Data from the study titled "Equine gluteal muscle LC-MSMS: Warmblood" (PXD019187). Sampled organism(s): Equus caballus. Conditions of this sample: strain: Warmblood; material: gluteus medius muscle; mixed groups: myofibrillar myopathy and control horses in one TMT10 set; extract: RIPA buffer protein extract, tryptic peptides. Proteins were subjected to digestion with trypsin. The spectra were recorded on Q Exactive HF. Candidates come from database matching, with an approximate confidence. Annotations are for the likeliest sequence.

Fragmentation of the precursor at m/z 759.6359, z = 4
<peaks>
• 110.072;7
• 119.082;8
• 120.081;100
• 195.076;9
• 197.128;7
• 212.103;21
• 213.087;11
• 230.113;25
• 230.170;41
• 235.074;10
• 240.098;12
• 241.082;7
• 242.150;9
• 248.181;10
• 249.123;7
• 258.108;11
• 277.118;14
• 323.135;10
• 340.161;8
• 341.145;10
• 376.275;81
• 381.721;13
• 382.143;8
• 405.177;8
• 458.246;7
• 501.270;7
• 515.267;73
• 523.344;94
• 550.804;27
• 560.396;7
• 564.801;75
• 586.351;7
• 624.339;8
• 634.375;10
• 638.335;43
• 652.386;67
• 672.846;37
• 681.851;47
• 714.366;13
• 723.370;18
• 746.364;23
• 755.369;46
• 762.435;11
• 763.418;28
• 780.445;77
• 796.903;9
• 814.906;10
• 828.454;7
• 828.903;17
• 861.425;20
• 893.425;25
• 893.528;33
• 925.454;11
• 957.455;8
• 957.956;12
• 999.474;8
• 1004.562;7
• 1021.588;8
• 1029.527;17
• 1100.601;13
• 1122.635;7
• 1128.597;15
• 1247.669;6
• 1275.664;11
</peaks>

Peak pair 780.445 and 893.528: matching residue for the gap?
It works out to 113.083, which fits leucine or isoleucine (L/I) (residue mass 113.084).

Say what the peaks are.
120.081: immonium F; 523.344: y2; 376.275: y1; 780.445: y4; 564.801: b9^2+; 515.267: b8^2+; 652.386: y3; 681.851: b11^2+; 755.369: b12^2+; 638.335: b10^2+; 230.170: whole tag; 672.846: b11-H2O^2+; 893.528: y5; 763.418: y4-NH3; 893.425: b14^2+; 230.113: int QT; 746.364: b12-H2O^2+; 212.103: int QT-H2O; 1029.527: b8; 828.903: b13^2+; 1128.597: b9; 277.118: int FE; 381.721: y4-H2O^2+; 1100.601: a9; 240.098: int EQ-H2O; 957.956: b15^2+ 13C; 258.108: int EQ; 762.435: y4-H2O; 1275.664: b10; 634.375: y3-H2O; 235.074: int SM(+15.99); 242.150: int QI; 1021.588: y6; 405.177: int FEQ; 382.143: int FSM(+15.99); 957.455: b15^2+; 586.351: b3; 458.246: b7^2+; 828.454: b6; 1122.635: y7; 249.123: int FE-CO; 1004.562: y6-NH3; 1247.669: a10

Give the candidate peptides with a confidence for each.
1. (+229.16)-RAEGANSNVFSM(+15.99)FEQTQIQEFK(+229.16) 99%

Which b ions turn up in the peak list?
b3, b6, b7, b8, b9, b10, b11, b12, b13, b14 and b15.

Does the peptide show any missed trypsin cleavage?
Cleavage was missed after R1, for a total of 1.